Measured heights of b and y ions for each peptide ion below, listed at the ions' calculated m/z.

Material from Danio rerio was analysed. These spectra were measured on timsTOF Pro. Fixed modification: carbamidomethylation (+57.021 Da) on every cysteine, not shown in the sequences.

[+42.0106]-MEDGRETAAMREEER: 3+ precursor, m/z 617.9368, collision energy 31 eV
304.162|100 [y2]
418.128|34 [b3]
433.204|54 [y3]
460.716|17 [y7^2]
475.149|8 [b4]
496.235|48 [y8^2]
502.211|32 [b9^2]
546.759|32 [y9^2]
562.247|47 [y4]
611.280|16 [y10^2]
631.250|8 [b5]
645.782|35 [b11^2]
689.331|37 [y11^2]
710.303|39 [b12^2]
760.293|21 [b6]
774.825|38 [b13^2]
775.355|39 [y13^2]
839.346|32 [b14^2]
839.876|6 [y14^2]
849.388|27 [y6]
861.341|15 [b7]
1003.415|32 [b9]

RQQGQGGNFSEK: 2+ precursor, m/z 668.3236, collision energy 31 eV
276.155|33 [y2]
285.167|80 [b2]
363.187|63 [y3]
413.226|33 [b3]
470.247|53 [b4]
510.256|13 [y4]
598.306|35 [b5]
624.299|12 [y5]
655.327|10 [b6]
681.320|46 [y6]
712.349|48 [b7]
738.342|28 [y7]
826.391|26 [b8]
923.422|25 [y9]
973.460|100 [b9]
1051.480|10 [y10]
1060.492|11 [b10]
1179.539|12 [y11]
1189.534|12 [b11]

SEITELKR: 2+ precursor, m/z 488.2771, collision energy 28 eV
217.082|8 [b2]
303.214|5 [y2]
330.166|1 [b3]
416.298|11 [y3]
431.214|4 [b4]
545.341|20 [y4]
560.256|2 [b5]
646.388|100 [y5]
673.340|2 [b6]
759.472|40 [y6]
801.435|2 [b7]
888.515|3 [y7]

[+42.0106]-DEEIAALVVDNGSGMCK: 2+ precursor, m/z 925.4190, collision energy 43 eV
287.087|14 [b2]
307.143|13 [y2]
416.130|80 [b3]
438.184|3 [y3]
495.205|13 [y4]
529.214|65 [b4]
582.237|13 [y5]
600.251|100 [b5]
639.259|12 [y6]
671.288|83 [b6]
753.302|22 [y7]
784.372|42 [b7]
868.329|35 [y8]
883.441|17 [b8]
967.397|59 [y9]
982.509|5 [b9]
1066.466|36 [y10]
1179.550|19 [y11]
1211.579|1 [b11]
1250.587|11 [y12]
1268.600|3 [b12]
1321.624|11 [y13]
1434.708|3 [y14]